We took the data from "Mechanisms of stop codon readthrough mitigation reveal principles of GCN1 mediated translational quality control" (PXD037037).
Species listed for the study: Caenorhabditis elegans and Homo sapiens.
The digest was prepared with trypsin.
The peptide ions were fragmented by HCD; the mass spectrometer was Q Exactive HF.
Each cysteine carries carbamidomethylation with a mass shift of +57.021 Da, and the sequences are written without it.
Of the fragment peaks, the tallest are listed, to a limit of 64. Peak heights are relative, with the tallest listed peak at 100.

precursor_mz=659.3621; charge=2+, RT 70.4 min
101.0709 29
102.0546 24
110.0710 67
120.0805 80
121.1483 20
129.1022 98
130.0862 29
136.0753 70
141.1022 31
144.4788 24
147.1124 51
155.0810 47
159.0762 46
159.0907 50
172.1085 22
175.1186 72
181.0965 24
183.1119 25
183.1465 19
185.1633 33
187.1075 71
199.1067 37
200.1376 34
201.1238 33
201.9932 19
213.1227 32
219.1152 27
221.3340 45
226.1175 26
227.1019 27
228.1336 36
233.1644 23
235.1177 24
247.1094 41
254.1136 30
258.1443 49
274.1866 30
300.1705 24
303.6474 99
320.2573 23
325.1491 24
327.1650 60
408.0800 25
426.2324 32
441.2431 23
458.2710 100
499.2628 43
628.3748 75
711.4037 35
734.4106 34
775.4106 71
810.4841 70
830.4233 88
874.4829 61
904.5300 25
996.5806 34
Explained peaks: 458.2710 -> y(4) | 628.3748 -> y(6) | 175.1186 -> y(1) | 775.4106 -> y(7) | 810.4841 -> y(8)-CH4SO | 874.4829 -> y(8) | 327.1650 -> b(4)-H2O | 258.1443 -> b(3) | 159.0762 -> b(2) | 996.5806 -> y(10)-CH4SO | 426.2324 -> b(5)-H2O | 274.1866 -> y(2) | 441.2431 -> y(4)-NH3
Top candidate: TGVSVVM(ox)GIPSVR
Match confidence: secure
Elemental formula: C56H100N16O18S
Matched intensity: 30%
Protein match: Alpha-1,3-mannosyl-glycoprotein 4-beta-N-acetylglucosaminyltransferase B (MGAT4B, Q9UQ53)
Residues: 140-152
Protein's organism: Homo sapiens
Order not shown by the fragments: T1-G2, S4-V5, G8-I9, P10-S11